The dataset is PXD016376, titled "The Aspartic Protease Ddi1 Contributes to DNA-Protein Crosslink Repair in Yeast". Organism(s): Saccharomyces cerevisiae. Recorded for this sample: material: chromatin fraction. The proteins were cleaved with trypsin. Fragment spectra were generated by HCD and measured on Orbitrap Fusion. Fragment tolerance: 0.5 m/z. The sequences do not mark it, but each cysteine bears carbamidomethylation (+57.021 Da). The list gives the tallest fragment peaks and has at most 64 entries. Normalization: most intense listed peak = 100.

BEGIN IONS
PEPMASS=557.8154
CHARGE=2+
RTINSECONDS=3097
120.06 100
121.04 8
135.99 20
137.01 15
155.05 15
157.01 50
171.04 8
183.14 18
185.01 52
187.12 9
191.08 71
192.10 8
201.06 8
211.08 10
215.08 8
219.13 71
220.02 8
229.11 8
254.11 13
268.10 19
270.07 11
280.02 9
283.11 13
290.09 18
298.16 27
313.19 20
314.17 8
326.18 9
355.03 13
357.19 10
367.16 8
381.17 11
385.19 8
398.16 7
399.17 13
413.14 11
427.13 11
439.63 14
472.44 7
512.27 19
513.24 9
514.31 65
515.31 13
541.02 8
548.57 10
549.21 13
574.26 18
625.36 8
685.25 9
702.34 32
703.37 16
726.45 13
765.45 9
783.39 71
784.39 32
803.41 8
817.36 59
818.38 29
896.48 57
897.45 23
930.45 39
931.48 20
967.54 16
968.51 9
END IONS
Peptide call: FAIGTIIEDK[Label:13C(6)15N(2)]
Chance of being right: 0.99
Chemical formula: C45[13C]6H83N9[15N]2O16
Explained intensity: 36%
Protein: rRNA-processing protein FCF2 (FCF2, Q12035)
Protein positions: 147-156
Observed mass: 1113.616 Da
Order taken from the database: none
Identified fragments:
  155.05 y(1)
  270.07 y(2)
  399.17 y(3)
  512.27 y(4)
  625.36 y(5)
  313.19 y(5)^2
  726.45 y(6)
  783.39 y(7)
  896.48 y(8)
  967.54 y(9)
  219.13 b(2)
  381.17 y(3)-H2O
  765.45 y(7)-H2O
  201.06 b(2)-H2O
  191.08 a(2)
  513.24 y(4) isotope
  784.39 y(7) isotope
  897.45 y(8) isotope
  968.51 y(9) isotope